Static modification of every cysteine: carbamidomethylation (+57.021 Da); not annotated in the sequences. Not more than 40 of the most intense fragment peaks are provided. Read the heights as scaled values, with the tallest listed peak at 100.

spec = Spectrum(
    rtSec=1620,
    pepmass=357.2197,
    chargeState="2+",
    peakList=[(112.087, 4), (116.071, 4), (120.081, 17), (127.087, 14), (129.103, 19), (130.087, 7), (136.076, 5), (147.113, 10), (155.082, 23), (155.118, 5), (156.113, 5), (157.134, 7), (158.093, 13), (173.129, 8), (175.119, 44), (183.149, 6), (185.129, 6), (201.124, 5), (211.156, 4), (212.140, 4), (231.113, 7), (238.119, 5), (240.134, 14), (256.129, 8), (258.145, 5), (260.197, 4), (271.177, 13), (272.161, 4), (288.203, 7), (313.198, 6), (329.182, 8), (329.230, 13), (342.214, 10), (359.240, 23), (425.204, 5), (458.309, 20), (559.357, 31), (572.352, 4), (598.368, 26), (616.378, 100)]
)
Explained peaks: y1 +R = 175.12; y2 +L = 288.20; y3 +A = 359.24; y4 +V = 458.31; y5 +T = 559.36; y6 +G = 616.38; b2 +PG = 155.08; b3 +T = 256.13; y1-NH3 = 158.09; y2-NH3 = 271.18; y3-NH3 = 342.21; y6-H2O = 598.37; b3-H2O = 238.12; a2 = 127.09; int(AL-CO) = 157.13; int(TV-CO) = 173.13; int(AL) = 185.13; int(TV) = 201.12; int(GTV-H2O) = 240.13; int(GTV) = 258.15; int(TVA) = 272.16; int(GTVA) = 329.18; imm R-NH3 = 112.09
Sequences that fit:
- PGTVALR | 0.99
Molecular formula: C31H56N10O9
Theoretical neutral mass: 712.4232 Da
Mass error: +2.3 ppm
Intensity explained: 76%
Precursor neutral mass: 712.425 Da
Order not shown by the fragments: none

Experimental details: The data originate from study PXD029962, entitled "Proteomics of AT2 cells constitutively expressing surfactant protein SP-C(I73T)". The sample was prepared from Mus musculus. The sample: strain: C57BL/6J; material: isolated lung alveolar type 2 cells; genotype: wild type (WT/CreERT). Proteins were digested with trypsin. Run on Q Exactive HF, fragmented with HCD.